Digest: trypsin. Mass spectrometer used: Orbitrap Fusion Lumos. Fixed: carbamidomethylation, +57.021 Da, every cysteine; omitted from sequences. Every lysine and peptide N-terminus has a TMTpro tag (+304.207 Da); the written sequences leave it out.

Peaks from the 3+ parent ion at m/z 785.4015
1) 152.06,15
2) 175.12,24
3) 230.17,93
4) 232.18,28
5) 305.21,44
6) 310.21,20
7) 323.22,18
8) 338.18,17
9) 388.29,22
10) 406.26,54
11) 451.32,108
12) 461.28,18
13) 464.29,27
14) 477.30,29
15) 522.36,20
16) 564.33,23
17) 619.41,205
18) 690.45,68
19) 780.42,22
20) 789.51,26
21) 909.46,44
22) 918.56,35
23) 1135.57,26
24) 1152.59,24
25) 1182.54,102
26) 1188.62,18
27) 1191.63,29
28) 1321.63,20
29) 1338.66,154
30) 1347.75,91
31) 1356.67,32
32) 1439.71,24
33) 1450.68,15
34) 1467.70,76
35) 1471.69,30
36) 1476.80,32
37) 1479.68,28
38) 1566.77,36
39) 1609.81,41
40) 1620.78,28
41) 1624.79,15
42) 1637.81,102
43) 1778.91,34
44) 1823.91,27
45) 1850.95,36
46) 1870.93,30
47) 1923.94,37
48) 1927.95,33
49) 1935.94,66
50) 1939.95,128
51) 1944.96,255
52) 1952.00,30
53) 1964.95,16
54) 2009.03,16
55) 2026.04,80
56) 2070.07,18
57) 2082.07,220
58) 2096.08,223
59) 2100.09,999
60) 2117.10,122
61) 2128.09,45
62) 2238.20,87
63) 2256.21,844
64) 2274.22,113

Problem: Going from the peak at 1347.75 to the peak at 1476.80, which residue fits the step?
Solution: A residue mass of 129.04, that of glutamate (E), matches the observed gap of 129.05.

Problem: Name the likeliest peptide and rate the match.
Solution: TASFS(ph)ESRADEVAPAK, probability 95%

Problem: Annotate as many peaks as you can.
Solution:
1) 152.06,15 [?]
2) 175.12,24 [?]
3) 230.17,93 [?]
4) 232.18,28 [?]
5) 305.21,44 [tag ion]
6) 310.21,20 [y3++]
7) 323.22,18 [?]
8) 338.18,17 [?]
9) 388.29,22 [?]
10) 406.26,54 [b1]
11) 451.32,108 [y1]
12) 461.28,18 [?]
13) 464.29,27 [?]
14) 477.30,29 [b2]
15) 522.36,20 [y2]
16) 564.33,23 [b3]
17) 619.41,205 [y3]
18) 690.45,68 [y4]
19) 780.42,22 [b5-H3PO4]
20) 789.51,26 [y5]
21) 909.46,44 [b6-H3PO4]
22) 918.56,35 [y6]
23) 1135.57,26 [?]
24) 1152.59,24 [b8-H3PO4]
25) 1182.54,102 [?]
26) 1188.62,18 [?]
27) 1191.63,29 [?]
28) 1321.63,20 [?]
29) 1338.66,154 [b10-H3PO4]
30) 1347.75,91 [y10]
31) 1356.67,32 [?]
32) 1439.71,24 [?]
33) 1450.68,15 [?]
34) 1467.70,76 [b11-H3PO4]
35) 1471.69,30 [?]
36) 1476.80,32 [y11]
37) 1479.68,28 [?]
38) 1566.77,36 [b12-H3PO4]
39) 1609.81,41 [?]
40) 1620.78,28 [?]
41) 1624.79,15 [?]
42) 1637.81,102 [b13-H3PO4]
43) 1778.91,34 [?]
44) 1823.91,27 [?]
45) 1850.95,36 [y15-H3PO4]
46) 1870.93,30 [?]
47) 1923.94,37 [?]
48) 1927.95,33 [?]
49) 1935.94,66 [?]
50) 1939.95,128 [?]
51) 1944.96,255 [?]
52) 1952.00,30 [?]
53) 1964.95,16 [?]
54) 2009.03,16 [?]
55) 2026.04,80 [?]
56) 2070.07,18 [?]
57) 2082.07,220 [?]
58) 2096.08,223 [?]
59) 2100.09,999 [?]
60) 2117.10,122 [?]
61) 2128.09,45 [?]
62) 2238.20,87 [?]
63) 2256.21,844 [?]
64) 2274.22,113 [?]

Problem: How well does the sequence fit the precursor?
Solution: Calculated m/z: 785.4010; error: +0.6 ppm.

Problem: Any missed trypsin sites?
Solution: 1 found, after R8.

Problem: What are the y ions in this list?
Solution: y1, y2, y3, y4, y5, y6, y10 and y11.

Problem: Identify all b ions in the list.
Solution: b1, b2 and b3.